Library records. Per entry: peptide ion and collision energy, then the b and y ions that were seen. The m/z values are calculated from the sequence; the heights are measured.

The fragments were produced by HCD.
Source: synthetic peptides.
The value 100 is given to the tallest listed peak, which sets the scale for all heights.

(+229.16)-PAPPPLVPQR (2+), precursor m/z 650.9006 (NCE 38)
175.119 29 y(1)
303.178 1 y(2)
327.223 5 b(1)
355.221 2 y(6) 2+
398.260 100 b(2)
400.230 27 y(3)
403.748 8 y(7) 2+
452.274 4 y(8) 2+
495.313 8 b(3)
499.299 5 y(4)
612.383 1 y(5)
709.436 7 y(6)
802.502 13 b(6)
806.488 16 y(7)
901.571 11 b(7)
903.541 60 y(8)
974.578 8 y(9)

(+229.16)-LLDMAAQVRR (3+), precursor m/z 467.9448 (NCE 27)
175.119 16 y(1)
215.648 2 y(3) 2+
279.677 2 y(4) 2+
315.196 4 y(5) 2+
331.220 2 y(2)
343.254 2 b(1)
350.714 2 y(6) 2+
416.235 100 y(7) 2+
430.288 2 y(3)
456.338 2 b(2)
530.290 4 y(9) 2+
558.347 2 y(4)
571.365 50 b(3)
614.358 23 b(9) 2+
629.384 4 y(5)
702.406 10 b(4)
773.443 7 b(5)
844.480 2 b(6)

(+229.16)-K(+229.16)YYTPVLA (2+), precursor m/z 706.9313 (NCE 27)
203.139 6 y(2)
399.260 11 y(4)
500.308 2 y(5)
507.805 34 b(4) 2+
556.331 2 b(5) 2+
587.428 2 b(1)
605.865 100 b(6) 2+
662.407 75 b(7) 2+
750.491 2 b(2)
913.555 4 b(3)
1014.602 11 b(4)
1210.724 3 b(6)